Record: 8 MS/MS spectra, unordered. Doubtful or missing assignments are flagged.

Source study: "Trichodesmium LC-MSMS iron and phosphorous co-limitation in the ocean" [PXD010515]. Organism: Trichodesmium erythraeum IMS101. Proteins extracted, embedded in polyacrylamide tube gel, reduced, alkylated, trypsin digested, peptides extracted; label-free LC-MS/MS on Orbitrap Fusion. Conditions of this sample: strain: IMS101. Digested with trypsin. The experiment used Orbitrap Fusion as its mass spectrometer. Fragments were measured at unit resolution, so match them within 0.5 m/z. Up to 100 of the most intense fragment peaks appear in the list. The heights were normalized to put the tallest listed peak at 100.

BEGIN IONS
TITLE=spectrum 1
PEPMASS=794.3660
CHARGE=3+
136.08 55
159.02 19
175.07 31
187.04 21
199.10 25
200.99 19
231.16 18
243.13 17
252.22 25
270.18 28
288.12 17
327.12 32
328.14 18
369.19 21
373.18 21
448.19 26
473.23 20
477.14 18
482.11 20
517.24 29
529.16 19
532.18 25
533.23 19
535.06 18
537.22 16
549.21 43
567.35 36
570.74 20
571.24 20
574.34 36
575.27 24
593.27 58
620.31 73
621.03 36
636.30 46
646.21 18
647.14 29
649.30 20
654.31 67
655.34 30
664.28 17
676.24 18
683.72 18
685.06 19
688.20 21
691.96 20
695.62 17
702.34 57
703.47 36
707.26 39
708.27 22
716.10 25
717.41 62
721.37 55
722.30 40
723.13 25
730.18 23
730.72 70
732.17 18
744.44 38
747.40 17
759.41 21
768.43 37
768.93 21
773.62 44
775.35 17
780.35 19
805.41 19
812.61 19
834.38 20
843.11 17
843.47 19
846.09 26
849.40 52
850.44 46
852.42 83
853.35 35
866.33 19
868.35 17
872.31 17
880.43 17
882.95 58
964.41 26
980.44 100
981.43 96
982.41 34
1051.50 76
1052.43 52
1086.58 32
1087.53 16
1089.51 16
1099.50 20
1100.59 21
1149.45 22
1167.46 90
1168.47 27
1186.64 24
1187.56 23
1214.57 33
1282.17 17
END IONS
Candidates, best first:
1. RPDVVSPGGN(deam)AYGEEMTATC(cam)LR, probability 0.85
2. other, probability 0.15
Monoisotopic mass: 2380.0787 Da
Precursor mass error: -1.1 ppm
Species: Trichodesmium erythraeum
Marked peaks:
ion	m/z
b10	980.44
y8	981.43
y10	1167.46
y7	852.42
b11	1051.50
y5	620.31
b6	654.31
immonium Y	136.08
y6	721.37
b11 M+1	1052.43
b13^2+ or b6-H2O	636.30
y4	549.21
b5	567.35
y7 M+1	853.35
y8 M+1	982.41
b12	1214.57
y1	175.07
b6 M+1	655.34
b11-H2O^2+	517.24
y2-H2O	270.18
y10 M+1	1168.47
y3	448.19
y8-NH3	964.41
y10-H2O	1149.45
b3	369.19
b14-H2O^2+	691.96
y7-H2O	834.38
y2	288.12

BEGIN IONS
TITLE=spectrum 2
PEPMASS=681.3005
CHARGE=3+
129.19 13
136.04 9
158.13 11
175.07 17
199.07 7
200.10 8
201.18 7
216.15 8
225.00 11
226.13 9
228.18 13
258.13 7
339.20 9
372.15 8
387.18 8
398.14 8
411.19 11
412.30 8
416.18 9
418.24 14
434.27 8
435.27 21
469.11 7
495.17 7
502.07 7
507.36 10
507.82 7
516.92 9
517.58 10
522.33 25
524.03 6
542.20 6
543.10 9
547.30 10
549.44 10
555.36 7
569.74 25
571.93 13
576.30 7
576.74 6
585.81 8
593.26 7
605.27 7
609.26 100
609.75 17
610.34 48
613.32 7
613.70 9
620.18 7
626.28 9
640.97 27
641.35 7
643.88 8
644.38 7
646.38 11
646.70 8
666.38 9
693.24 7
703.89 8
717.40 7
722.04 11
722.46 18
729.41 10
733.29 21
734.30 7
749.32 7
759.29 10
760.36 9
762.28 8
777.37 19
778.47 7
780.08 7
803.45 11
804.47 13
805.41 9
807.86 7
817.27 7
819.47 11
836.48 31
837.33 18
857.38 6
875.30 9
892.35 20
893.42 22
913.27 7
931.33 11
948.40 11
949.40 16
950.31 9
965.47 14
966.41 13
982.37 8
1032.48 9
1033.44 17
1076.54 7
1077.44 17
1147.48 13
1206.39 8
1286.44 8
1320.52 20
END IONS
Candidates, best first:
1. ENFRDDN(deam)GQENISSPYR, probability 0.98
Monoisotopic mass: 2040.8773 Da
Precursor mass error: +1.1 ppm
Species: Trichodesmium erythraeum
Marked peaks:
ion	m/z
y5	609.26
y7	836.48
y4	522.33
y3	435.27
b11	1320.52
b7	892.35
b6	777.37
y7 M+1	837.33
y6	722.46
y1	175.07
b9	1077.44
b8	949.40
y8	965.47
y3-NH3	418.24
b14^2+	804.47
y1-NH3	158.13
y7-NH3	819.47
b6-H2O	759.29
b4 or y9^2+	547.30
b8 M+1	950.31
immonium Y	136.04
a2	216.15
a6	749.32
y9-NH3	1076.54
b5-H2O	644.38
b6 M+1	778.47
b12^2+	717.40

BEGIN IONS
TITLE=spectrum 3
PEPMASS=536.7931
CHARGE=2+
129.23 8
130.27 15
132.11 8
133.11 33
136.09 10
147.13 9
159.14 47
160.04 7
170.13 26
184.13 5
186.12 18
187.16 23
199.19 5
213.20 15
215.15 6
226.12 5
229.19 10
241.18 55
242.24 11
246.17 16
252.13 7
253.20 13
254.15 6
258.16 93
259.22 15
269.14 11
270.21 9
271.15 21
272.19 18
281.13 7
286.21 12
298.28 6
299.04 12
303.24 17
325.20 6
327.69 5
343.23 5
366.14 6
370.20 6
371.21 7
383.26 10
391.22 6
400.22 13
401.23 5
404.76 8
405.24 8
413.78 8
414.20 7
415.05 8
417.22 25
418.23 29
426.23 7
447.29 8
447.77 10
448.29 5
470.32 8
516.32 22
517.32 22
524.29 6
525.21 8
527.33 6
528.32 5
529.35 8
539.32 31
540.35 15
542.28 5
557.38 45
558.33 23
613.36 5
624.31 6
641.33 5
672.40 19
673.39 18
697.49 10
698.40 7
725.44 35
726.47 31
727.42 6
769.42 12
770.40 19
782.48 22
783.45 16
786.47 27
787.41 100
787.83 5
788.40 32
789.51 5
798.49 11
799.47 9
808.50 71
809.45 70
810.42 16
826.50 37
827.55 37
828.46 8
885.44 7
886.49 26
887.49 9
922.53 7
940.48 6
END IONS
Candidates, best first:
1. WVN(deam)GVVNGVK, probability 0.60
2. WVNGVVN(deam)GVK, probability 0.35
Positional isomers that this scan does not fully resolve.
Species: Trichodesmium erythraeum
Marked peaks for the leading candidate:
ion	m/z
y8	787.41
a2	258.16
b5	557.38
y9	886.49
y4	417.22
b5 M+1	558.33
y5	516.32
y7	672.40
b7	770.40
y3	303.24
y2	246.17
y4-NH3	400.22
b2 or y3-NH3	286.21
b3-H2O	383.26
y2-NH3	229.19
y1	147.13
y9 M+1	887.49

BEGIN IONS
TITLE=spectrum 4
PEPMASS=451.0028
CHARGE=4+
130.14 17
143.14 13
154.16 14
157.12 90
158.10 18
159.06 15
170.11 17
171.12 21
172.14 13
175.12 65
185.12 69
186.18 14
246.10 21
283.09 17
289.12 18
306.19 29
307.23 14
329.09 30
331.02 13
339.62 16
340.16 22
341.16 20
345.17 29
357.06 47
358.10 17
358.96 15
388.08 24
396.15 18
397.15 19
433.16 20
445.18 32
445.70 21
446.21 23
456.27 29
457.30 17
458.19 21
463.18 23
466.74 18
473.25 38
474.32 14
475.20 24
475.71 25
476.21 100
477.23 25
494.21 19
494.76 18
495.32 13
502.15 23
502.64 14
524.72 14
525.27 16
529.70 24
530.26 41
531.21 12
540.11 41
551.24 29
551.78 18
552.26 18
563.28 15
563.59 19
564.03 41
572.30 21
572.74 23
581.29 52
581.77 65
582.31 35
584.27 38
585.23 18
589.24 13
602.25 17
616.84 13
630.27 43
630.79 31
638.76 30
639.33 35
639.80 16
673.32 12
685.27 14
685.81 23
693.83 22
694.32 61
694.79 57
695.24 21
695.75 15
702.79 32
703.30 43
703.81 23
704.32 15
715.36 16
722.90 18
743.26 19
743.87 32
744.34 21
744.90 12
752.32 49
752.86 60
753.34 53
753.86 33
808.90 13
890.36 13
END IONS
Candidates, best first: not identified

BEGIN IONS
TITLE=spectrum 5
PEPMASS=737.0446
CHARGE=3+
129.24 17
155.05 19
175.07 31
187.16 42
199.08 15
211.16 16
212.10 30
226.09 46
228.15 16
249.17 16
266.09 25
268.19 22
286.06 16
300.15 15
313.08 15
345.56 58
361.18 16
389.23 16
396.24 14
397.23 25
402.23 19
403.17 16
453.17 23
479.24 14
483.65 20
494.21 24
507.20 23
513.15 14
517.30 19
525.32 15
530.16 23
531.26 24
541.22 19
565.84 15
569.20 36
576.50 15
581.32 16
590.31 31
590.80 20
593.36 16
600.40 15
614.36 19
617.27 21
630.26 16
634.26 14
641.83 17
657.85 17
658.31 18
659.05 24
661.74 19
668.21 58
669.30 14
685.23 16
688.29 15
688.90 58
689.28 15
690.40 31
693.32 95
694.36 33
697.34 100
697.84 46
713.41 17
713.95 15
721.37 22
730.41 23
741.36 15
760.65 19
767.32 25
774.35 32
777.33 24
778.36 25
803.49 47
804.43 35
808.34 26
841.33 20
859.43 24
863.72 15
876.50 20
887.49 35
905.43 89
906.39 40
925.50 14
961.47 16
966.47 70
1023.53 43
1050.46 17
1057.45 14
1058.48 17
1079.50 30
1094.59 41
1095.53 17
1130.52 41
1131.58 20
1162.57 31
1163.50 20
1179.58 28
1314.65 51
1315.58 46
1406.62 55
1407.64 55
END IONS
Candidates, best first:
1. HQMTAVVQPSPKPN(deam)SGNFLR, probability 0.65
2. HQMTAVVQPSPKPNSGN(deam)FLR, probability 0.30
Positional isomers that this scan does not fully resolve.
Species: Trichodesmium erythraeum
Marked peaks for the leading candidate:
ion	m/z
y6	693.32
y8	905.43
b6	668.21
y12	1314.65
y12 M+1	1315.58
y10	1130.52
y8 M+1	906.39
b5	569.20
y6 M+1	694.36
y1	175.07
b10	1079.50
y7	808.34
b2	266.09
b3	397.23
b7	767.32
y4-H2O or b10-H2O^2+	531.26
y8^2+	453.17
y10 M+1	1131.58
a5	541.22
y9^2+	517.30
y12^2+	658.31
b18^2+	961.47
y10^2+	565.84
b3^2+	199.08
b6 M+1	669.30

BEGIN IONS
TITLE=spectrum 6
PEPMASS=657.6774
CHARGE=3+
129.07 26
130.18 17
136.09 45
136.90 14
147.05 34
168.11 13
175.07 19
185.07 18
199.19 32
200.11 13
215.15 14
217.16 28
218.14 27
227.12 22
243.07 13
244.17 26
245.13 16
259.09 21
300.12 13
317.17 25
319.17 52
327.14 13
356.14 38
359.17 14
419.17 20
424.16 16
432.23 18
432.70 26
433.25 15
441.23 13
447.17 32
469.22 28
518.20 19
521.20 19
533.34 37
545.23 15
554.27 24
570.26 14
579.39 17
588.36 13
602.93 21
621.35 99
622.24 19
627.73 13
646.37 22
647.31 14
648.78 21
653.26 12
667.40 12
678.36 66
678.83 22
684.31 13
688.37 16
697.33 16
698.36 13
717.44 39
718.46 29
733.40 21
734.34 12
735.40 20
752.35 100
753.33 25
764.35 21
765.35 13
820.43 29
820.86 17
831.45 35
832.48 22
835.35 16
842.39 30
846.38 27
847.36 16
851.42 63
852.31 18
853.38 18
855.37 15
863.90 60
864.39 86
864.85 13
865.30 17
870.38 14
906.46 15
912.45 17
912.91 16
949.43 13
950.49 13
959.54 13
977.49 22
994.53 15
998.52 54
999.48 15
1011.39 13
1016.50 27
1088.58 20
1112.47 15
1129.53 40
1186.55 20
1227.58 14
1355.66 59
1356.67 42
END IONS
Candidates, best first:
1. FPSGNLPEIYNALTITAK + a sodium ion in place of a proton (+21.982 Da) (site open), probability 0.90
Species: Trichodesmium erythraeum
Marked peaks:
ion	m/z
b8	864.39
y12^2+	678.36
y16^2+	863.90
y12	1355.66
y3	319.17
immonium Y	136.09
y12 M+1	1356.67
y7	717.44
y5	533.34
y8	831.45
y1	147.05
y15^2+	820.43
y2	218.14
b8-H2O	846.38
y1-H2O	129.07
y10^2+	554.27
y8 M+1	832.48
b9 or y9-NH3	977.49
b2-H2O	227.12
y6	646.37
y13^2+	735.40
y4	432.23
y17^2+	912.45
y9	994.53
y7^2+	359.17
b11^2+	627.73

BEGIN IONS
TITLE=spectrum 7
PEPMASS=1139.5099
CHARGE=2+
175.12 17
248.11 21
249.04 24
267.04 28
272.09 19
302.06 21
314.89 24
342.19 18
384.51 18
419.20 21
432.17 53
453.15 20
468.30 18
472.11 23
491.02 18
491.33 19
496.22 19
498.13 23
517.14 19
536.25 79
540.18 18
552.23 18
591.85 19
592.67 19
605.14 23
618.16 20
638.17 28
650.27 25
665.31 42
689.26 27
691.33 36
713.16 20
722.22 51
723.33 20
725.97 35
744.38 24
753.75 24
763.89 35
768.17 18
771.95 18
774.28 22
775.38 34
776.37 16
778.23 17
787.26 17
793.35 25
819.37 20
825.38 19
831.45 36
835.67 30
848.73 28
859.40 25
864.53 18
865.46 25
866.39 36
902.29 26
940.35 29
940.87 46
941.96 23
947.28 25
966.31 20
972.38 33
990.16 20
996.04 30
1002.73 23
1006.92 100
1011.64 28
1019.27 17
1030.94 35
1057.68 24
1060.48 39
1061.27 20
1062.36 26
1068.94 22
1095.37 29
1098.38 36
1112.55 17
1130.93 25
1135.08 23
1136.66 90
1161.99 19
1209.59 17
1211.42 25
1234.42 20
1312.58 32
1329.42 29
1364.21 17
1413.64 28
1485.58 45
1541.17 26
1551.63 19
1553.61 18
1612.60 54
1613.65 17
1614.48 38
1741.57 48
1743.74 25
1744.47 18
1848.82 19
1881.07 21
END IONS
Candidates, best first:
1. IGEVHEGAATTDFMEQEQER via the M+1 peak, probability 0.99
Monoisotopic mass: 2276.0015 Da
Species: Trichodesmium erythraeum
Marked peaks:
ion	m/z
b5	536.25
y14	1612.60
y3	432.17
b7	722.22
y15	1741.57
b6	665.31
b8-H2O	775.38
y10	1312.58
y11	1413.64
y5	689.26
y9	1211.42
b10-H2O	947.28
b8	793.35
b7 M+1	723.33
a3	272.09
b9	864.53
y14 M+1	1613.65
y1	175.12
y13^2+	778.23
b8-H2O M+1	776.37

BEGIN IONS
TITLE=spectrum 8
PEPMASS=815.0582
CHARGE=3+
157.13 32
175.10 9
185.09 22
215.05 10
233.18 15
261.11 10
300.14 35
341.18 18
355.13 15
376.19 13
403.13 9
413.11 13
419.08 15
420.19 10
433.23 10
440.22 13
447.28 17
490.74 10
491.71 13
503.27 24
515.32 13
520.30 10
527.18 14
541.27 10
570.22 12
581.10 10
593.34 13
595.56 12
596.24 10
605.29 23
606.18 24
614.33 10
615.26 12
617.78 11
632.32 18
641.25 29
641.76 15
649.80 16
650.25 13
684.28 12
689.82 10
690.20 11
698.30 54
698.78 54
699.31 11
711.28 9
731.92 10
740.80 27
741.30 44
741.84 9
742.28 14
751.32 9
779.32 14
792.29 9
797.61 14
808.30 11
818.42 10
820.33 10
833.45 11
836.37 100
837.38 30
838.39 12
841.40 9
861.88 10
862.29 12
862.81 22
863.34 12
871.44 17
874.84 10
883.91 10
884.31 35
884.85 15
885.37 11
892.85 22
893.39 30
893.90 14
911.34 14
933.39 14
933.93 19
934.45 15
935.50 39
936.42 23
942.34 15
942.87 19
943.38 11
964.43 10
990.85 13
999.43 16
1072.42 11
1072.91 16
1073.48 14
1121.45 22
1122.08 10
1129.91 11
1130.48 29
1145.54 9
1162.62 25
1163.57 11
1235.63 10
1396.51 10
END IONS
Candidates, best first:
1. ALDFIVPGEWDNLVGFENTIR, carrying a calcium ion in place of two protons (+37.947 Da) at an undetermined site, probability 0.90
Species: Trichodesmium erythraeum
Marked peaks:
ion	m/z
y7	836.37
b12^2+	698.78
y8	935.50
b3	300.14
a2 or y1-H2O	157.13
y15^2+	893.39
y7 M+1	837.38
b11^2+	641.25
y19^2+	1130.48
y10	1162.62
y4	503.27
y8 M+1	936.42
b2	185.09
y16^2+	942.87
y5	632.32
b4	447.28
y17^2+	999.43
y6	779.32
y5-NH3	615.26
y18^2+	1072.42
y10 M+1	1163.57
y7-H2O	818.42
y5-H2O	614.33
y1	175.10